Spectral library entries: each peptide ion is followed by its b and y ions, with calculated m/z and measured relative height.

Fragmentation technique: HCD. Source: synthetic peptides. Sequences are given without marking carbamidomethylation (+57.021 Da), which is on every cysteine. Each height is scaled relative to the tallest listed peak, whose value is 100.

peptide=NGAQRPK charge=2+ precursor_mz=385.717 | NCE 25
<peaks>
m=147.113 h=10 (y1)
m=172.072 h=45 (b2)
m=243.109 h=30 (b3)
m=244.166 h=25 (y2)
m=264.666 h=4 (y4²⁺)
m=300.185 h=14 (y5²⁺)
m=328.696 h=100 (y6²⁺)
m=371.167 h=3 (b4)
m=400.267 h=26 (y3)
m=527.268 h=14 (b5)
m=528.325 h=99 (y4)
m=599.362 h=54 (y5)
m=656.384 h=67 (y6)
</peaks>

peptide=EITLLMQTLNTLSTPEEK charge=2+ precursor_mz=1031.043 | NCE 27
<peaks>
m=147.113 h=4 (y1)
m=243.134 h=6 (b2)
m=276.155 h=10 (y2)
m=344.182 h=22 (b3)
m=405.198 h=3 (y3)
m=457.266 h=38 (b4)
m=502.251 h=100 (y4)
m=570.350 h=24 (b5)
m=603.298 h=25 (y5)
m=690.330 h=37 (y6)
m=701.390 h=11 (b6)
m=803.415 h=14 (y7)
m=829.449 h=6 (b7)
m=904.462 h=13 (y8)
m=909.979 h=1 (y16²⁺)
m=930.496 h=9 (b8)
m=1018.505 h=30 (y9)
m=1043.581 h=4 (b9)
m=1131.589 h=25 (y10)
m=1157.623 h=2 (b10)
m=1232.637 h=35 (y11)
m=1258.671 h=5 (b11)
m=1360.695 h=31 (y12)
m=1371.755 h=2 (b12)
m=1458.787 h=1 (b13)
m=1491.736 h=44 (y13)
m=1604.820 h=15 (y14)
m=1717.904 h=2 (y15)
</peaks>

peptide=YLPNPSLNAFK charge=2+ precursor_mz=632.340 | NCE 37
<peaks>
m=147.113 h=14 (y1)
m=277.155 h=9 (b2)
m=294.181 h=17 (y2)
m=365.218 h=12 (y3)
m=388.719 h=15 (y7²⁺)
m=479.261 h=26 (y4)
m=488.250 h=1 (b4)
m=494.267 h=3 (y9²⁺)
m=585.303 h=5 (b5)
m=592.345 h=13 (y5)
m=679.377 h=15 (y6)
m=776.430 h=100 (y7)
m=890.473 h=14 (y8)
m=970.499 h=2 (b9)
m=987.526 h=17 (y9)
</peaks>

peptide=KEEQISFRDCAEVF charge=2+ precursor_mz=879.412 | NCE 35
<peaks>
m=166.086 h=42 (y1)
m=258.145 h=29 (b2)
m=265.155 h=19 (y2)
m=387.187 h=27 (b3)
m=515.246 h=8 (b4)
m=567.283 h=12 (b9²⁺)
m=628.330 h=17 (b5)
m=647.298 h=15 (b10²⁺)
m=682.817 h=25 (b11²⁺)
m=686.322 h=54 (y11²⁺)
m=715.362 h=4 (b6)
m=747.338 h=100 (b12²⁺)
m=796.872 h=15 (b13²⁺)
m=896.393 h=13 (y7)
m=1018.532 h=8 (b8)
m=1043.462 h=19 (y8)
m=1130.494 h=85 (y9)
m=1133.559 h=15 (b9)
m=1243.578 h=35 (y10)
m=1364.626 h=4 (b11)
m=1371.636 h=13 (y11)
m=1493.669 h=6 (b12)
m=1500.679 h=8 (y12)
</peaks>

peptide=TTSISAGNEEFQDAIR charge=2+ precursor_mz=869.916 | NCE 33
<peaks>
m=175.119 h=14 (y1)
m=203.103 h=16 (b2)
m=288.203 h=8 (y2)
m=290.135 h=10 (b3)
m=359.240 h=25 (y3)
m=403.219 h=2 (b4)
m=474.267 h=12 (y4)
m=490.251 h=3 (b5)
m=504.243 h=1 (y8²⁺)
m=561.288 h=2 (b6)
m=602.326 h=14 (y5)
m=668.810 h=2 (y12²⁺)
m=732.352 h=2 (b8)
m=749.394 h=26 (y6)
m=878.437 h=26 (y7)
m=1007.479 h=21 (y8)
m=1121.522 h=17 (y9)
m=1178.544 h=77 (y10)
m=1249.581 h=46 (y11)
m=1336.613 h=100 (y12)
m=1449.697 h=8 (y13)
m=1536.729 h=9 (y14)
</peaks>

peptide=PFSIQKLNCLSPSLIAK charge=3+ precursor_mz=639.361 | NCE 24
<peaks>
m=147.113 h=4 (y1)
m=218.150 h=5 (y2)
m=245.128 h=32 (b2)
m=314.705 h=2 (y6²⁺)
m=331.234 h=2 (y3)
m=332.160 h=9 (b3)
m=351.203 h=1 (b6²⁺)
m=358.221 h=1 (y7²⁺)
m=407.745 h=2 (b7²⁺)
m=445.245 h=4 (b4)
m=464.766 h=3 (b8²⁺)
m=494.778 h=2 (y9²⁺)
m=544.781 h=4 (b9²⁺)
m=551.800 h=2 (y10²⁺)
m=573.303 h=7 (b5)
m=601.324 h=6 (b10²⁺)
m=628.403 h=18 (y6)
m=644.840 h=5 (b11²⁺)
m=672.389 h=7 (y12²⁺)
m=701.398 h=1 (b6)
m=715.435 h=26 (y7)
m=736.419 h=12 (y13²⁺)
m=792.961 h=12 (y14²⁺)
m=814.482 h=2 (b7)
m=828.519 h=10 (y8)
m=836.477 h=100 (y15²⁺)
m=849.966 h=1 (b15²⁺)
m=885.485 h=1 (b16²⁺)
m=910.011 h=31 (y16²⁺)
m=928.525 h=1 (b8)
m=988.550 h=4 (y9)
m=1102.593 h=5 (y10)
m=1215.677 h=2 (y11)
</peaks>